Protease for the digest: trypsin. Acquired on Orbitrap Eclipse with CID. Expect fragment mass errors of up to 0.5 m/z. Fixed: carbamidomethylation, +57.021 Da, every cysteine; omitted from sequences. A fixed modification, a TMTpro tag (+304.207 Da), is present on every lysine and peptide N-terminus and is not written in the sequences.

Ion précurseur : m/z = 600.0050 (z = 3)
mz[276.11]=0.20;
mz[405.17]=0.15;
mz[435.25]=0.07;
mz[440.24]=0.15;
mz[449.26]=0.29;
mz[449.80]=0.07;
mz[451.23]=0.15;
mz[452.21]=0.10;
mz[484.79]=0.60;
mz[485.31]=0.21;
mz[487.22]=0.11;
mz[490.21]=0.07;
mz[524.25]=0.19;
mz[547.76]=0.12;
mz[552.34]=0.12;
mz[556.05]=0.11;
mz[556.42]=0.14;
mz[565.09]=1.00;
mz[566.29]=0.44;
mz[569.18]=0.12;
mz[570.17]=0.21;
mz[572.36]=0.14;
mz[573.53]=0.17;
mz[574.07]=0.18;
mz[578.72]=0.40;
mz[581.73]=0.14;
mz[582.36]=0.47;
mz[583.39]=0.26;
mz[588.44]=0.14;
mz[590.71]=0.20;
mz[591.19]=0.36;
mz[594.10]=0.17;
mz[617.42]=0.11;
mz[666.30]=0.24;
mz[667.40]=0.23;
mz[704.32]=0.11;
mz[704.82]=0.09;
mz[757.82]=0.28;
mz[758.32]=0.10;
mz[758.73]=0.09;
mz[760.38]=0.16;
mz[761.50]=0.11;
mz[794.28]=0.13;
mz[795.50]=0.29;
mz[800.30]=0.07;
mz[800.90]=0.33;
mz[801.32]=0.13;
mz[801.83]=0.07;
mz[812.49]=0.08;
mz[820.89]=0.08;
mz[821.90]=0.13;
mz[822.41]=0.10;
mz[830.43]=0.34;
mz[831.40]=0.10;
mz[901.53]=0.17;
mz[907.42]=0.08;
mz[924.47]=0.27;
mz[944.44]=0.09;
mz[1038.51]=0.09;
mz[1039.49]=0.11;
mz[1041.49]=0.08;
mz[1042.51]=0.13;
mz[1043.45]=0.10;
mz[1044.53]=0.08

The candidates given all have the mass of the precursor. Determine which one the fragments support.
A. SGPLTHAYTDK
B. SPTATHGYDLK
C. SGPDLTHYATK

Answer: A, SGPLTHAYTDK.

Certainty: 0.99
Peaks accounted for: 440.24 = b(6)-H2O++, 449.26 = b(2) or b(6)++, 451.23 = y(1) or y(5)++, 484.79 = b(7)++, 594.10 = p-H2O+++, 667.40 = y(3), 760.38 = b(5), 812.49 = y(4)-H2O, 830.43 = y(4), 831.40 = y(4) iso1, 901.53 = y(5), 1038.51 = y(6)